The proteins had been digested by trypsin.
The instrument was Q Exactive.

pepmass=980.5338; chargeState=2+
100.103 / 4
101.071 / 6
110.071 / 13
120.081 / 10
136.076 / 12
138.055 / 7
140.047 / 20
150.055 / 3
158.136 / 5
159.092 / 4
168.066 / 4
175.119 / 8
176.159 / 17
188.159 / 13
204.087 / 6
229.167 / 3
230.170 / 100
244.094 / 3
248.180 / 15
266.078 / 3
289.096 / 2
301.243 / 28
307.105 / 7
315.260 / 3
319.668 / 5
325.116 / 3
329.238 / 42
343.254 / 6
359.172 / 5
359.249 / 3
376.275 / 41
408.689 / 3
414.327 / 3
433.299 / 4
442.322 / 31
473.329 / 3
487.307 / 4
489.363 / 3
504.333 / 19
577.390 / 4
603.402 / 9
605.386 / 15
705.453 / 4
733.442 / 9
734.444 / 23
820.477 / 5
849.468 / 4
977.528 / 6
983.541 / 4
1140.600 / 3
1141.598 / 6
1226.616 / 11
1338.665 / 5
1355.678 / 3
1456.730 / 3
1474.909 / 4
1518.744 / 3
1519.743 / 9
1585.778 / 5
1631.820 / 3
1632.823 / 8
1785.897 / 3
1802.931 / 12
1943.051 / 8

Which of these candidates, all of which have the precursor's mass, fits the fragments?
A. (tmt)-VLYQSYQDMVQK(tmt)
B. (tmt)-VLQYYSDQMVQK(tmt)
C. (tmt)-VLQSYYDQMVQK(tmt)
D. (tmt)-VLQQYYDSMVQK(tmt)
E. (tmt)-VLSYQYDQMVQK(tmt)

Final answer: A, (tmt)-VLYQSYQDMVQK(tmt).

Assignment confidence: 0.99
Explained peaks: 101.071 is immonium Q, 136.076 is immonium Y, 230.170 is tag ion, 244.094 is internal QD, 301.243 is a1, 329.238 is b1, 359.172 is internal MVQ, 359.249 is y1-NH3, 376.275 is y1, 414.327 is a2, 442.322 is b2, 487.307 is y2-NH3, 504.333 is y2, 577.390 is a3, 603.402 is y3, 605.386 is b3, 705.453 is a4, 733.442 is b4, 734.444 is y4, 820.477 is b5, 849.468 is y5, 977.528 is y6, 983.541 is b6, 1140.600 is y7, 1226.616 is b8, 1338.665 is y9-NH3, 1355.678 is y9, 1456.730 is b10, 1518.744 is y10, 1631.820 is y11